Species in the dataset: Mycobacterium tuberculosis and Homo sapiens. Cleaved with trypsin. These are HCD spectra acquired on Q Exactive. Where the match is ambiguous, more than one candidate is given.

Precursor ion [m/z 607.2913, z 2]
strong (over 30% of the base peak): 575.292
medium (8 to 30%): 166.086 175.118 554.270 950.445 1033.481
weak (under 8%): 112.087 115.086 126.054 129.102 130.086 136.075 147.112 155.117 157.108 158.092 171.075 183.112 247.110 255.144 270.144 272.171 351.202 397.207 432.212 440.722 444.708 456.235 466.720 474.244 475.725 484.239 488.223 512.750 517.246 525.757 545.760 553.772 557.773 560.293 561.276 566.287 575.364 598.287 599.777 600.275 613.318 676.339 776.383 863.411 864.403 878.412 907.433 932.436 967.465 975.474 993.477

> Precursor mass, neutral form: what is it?
The m/z less the proton mass (1.00728), all multiplied by 2, is 1212.568 Da.

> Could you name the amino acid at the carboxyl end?
Residue: arginine (R).

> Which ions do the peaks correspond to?
175.118  y1
272.171  y2
474.244  y3
397.207  y5²⁺
440.722  y6²⁺
967.465  y7
484.239  y7²⁺
247.110  b2
157.108  y1-H2O
158.092  y1-NH3
255.144  y2-NH3
456.235  y3-H2O
613.318  y4-NH3
776.383  y5-NH3
863.411  y6-NH3
432.212  y6-NH3²⁺
950.445  y7-NH3
475.725  y7-NH3²⁺
183.112  b2-CH4SO
270.144  b3-CH4SO
676.339  b6-CH4SO
878.412  b7-CH4SO
575.292  p-CH4SO²⁺
598.287  p-H2O²⁺
112.087  imm. R-NH3
136.075  imm. Y

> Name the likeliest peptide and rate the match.
VM(ox)SSYRW(ox)PR
Probability: 90%
Also possible: -

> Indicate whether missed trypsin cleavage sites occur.
Yes, 1; the enzyme did not cut after R6.